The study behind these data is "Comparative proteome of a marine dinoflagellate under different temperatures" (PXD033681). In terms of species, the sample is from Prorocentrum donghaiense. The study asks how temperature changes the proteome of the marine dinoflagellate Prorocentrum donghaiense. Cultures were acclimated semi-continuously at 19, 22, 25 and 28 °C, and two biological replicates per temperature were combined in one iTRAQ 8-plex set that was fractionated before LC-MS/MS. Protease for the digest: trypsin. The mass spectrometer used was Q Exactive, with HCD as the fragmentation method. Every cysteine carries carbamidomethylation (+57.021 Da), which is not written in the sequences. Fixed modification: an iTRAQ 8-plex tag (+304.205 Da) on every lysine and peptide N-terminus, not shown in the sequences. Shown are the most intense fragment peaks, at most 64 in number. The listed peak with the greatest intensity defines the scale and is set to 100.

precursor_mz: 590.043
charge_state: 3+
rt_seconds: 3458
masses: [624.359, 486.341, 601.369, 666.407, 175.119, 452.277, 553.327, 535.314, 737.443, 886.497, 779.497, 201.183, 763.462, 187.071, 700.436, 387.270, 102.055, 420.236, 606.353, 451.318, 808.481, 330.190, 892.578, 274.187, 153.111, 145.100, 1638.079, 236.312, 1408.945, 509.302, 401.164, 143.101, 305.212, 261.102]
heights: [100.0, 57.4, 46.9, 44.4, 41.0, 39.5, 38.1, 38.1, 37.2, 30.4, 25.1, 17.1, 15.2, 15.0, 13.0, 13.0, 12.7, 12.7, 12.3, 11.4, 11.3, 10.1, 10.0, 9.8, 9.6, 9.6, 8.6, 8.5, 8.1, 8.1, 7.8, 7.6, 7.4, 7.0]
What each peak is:
| m/z | ion |
|---|---|
| 451.318 | y1 |
| 763.462 | y5 |
| 452.277 | b1 |
| 553.327 | b2 |
| 666.407 | b3 |
| 779.497 | b4 |
| 892.578 | b5 |
| 535.314 | b2-H2O |
| 305.212 | intact tag |
Call: FTLLLLPGGTK [99%]
Molecular formula: C70[13C]14H142N18[15N]2O20 | Intensity explained: 31% | Protein: Uncharacterized protein (PCOR1329_LOCUS9719, A0ABN9QET7) | Protein positions: 611-621 | Residues the ladder does not order: P7-T10